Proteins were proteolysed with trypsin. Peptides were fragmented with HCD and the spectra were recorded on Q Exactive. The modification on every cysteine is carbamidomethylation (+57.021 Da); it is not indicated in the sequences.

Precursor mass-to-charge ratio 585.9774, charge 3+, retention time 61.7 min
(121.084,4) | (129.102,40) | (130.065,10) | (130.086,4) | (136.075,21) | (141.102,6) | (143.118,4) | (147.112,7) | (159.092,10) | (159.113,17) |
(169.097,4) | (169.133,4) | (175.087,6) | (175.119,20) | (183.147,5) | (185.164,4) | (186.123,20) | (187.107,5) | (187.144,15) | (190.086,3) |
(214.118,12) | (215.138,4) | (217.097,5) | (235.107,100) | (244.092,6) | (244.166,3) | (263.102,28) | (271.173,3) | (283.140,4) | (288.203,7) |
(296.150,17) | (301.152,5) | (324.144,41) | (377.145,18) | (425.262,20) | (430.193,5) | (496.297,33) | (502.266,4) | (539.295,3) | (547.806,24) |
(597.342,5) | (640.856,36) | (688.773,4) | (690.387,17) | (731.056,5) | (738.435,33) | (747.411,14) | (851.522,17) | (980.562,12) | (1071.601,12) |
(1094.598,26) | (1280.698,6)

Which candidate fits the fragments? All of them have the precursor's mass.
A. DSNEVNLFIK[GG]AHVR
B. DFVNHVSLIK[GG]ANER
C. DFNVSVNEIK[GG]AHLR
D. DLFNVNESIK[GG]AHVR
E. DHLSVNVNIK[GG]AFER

Candidate C. The b and y ion matches total 1 for A, 5 for B, 16 for C, 1 for D and 1 for E.

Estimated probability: 99%
Peak identities: {"175.119": "y1 +R", "288.203": "y2 +L", "425.262": "y3 +H", "496.297": "y4 +A", "738.435": "y5 +K[GG]", "851.522": "y6 +I", "980.562": "y7 +E", "1094.598": "y8 +N", "547.806": "y8^2+", "597.342": "y9^2+ +V", "1280.698": "y10 +S", "640.856": "y10^2+", "690.387": "y11^2+ +V", "747.411": "y12^2+ +N", "263.102": "b2 +DF", "377.145": "b3 +N", "271.173": "y2-17", "539.295": "y8-17^2+", "235.107": "a2", "159.113": "VS-28 internal", "169.097": "VS-18 internal", "186.123": "NV-28 internal", "187.107": "VS internal", "214.118": "NV internal", "244.092": "NE internal", "283.140": "NVS-18 internal", "301.152": "NVS internal", "430.193": "SVNE internal"}